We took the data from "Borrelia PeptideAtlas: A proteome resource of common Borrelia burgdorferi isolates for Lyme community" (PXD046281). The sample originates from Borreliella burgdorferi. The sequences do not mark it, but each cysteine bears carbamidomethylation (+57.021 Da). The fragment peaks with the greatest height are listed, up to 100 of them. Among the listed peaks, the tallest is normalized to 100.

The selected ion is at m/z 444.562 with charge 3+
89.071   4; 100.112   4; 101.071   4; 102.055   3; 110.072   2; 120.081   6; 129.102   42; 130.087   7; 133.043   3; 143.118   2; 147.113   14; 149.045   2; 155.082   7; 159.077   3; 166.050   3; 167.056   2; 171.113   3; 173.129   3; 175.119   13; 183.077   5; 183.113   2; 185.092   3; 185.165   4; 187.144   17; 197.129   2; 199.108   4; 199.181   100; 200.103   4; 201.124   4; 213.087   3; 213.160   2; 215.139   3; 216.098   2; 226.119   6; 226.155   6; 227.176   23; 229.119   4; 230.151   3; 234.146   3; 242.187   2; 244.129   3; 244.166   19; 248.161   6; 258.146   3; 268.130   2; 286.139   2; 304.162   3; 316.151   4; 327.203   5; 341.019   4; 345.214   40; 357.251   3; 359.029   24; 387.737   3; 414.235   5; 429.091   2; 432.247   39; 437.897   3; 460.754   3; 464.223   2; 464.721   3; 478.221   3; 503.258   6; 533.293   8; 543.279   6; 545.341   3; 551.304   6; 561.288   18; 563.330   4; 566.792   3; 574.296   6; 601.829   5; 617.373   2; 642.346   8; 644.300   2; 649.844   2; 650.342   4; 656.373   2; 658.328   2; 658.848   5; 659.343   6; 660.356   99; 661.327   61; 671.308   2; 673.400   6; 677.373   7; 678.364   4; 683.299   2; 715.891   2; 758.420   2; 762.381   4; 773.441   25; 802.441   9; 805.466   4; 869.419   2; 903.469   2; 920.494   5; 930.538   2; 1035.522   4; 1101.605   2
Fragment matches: y1 +R 175.119, y4 +FQL 563.330, y5 +N 677.373, y6 +K 805.466, y7 +N[+0.9840] 920.494, y7(2+) 460.754, y8 +D 1035.522, y9(2+) +P 566.792, b2 +AQ 200.103, y7-NH3 903.469, b2-NH3 183.077, immonium Q 101.071, immonium F 120.081
Likeliest peptide: AQPDN[+0.9840]KNFQLR
Estimated confidence: 95%
Runners-up: AQPDNKN[+0.9840]FQLR (confidence 5%)
Too few site-determining ions to place the modification firmly.
Mods: deamidation on N5
Intensity explained: 7%
Bonds covered: 7 of 10
Measured neutral mass: 1330.664 Da